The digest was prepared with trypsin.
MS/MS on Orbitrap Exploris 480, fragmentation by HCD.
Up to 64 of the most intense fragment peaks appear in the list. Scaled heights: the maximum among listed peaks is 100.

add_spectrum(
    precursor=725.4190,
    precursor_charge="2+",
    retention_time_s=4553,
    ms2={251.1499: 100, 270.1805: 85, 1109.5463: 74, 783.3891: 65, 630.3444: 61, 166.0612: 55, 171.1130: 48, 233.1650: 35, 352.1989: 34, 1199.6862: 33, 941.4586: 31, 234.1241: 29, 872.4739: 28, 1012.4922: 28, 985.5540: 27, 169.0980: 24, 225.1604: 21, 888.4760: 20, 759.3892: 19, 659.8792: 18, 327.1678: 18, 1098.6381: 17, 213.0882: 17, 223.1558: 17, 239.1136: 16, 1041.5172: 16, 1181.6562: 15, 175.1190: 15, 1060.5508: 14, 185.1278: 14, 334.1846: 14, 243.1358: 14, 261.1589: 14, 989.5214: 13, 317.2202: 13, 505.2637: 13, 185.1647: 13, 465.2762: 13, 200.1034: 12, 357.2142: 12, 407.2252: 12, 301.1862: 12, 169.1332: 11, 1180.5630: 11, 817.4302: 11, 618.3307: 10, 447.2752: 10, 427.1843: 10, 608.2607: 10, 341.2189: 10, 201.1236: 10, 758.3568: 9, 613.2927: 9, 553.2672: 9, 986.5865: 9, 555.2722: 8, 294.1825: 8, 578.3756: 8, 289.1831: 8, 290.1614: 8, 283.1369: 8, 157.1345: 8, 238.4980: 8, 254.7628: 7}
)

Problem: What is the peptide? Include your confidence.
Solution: IHTLIIEPSEGLK, 0.99

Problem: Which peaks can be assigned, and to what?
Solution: 317.2202 [y3]; 630.3444 [y6]; 759.3892 [y7]; 872.4739 [y8]; 985.5540 [y9]; 1098.6381 [y10]; 1199.6862 [y11]; 251.1499 [b2]; 352.1989 [b3]; 465.2762 [b4]; 659.8792 [y12-H2O 2+]; 334.1846 [b3-H2O]; 447.2752 [b4-H2O]; 223.1558 [a2]

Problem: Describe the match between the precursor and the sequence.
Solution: Taking 725.4192 as the calculated m/z, the error equals -0.3 ppm.

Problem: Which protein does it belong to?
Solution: Succinate--CoA ligase [ADP-forming] subunit beta (sucC, Q1LR71), residues 144 to 156.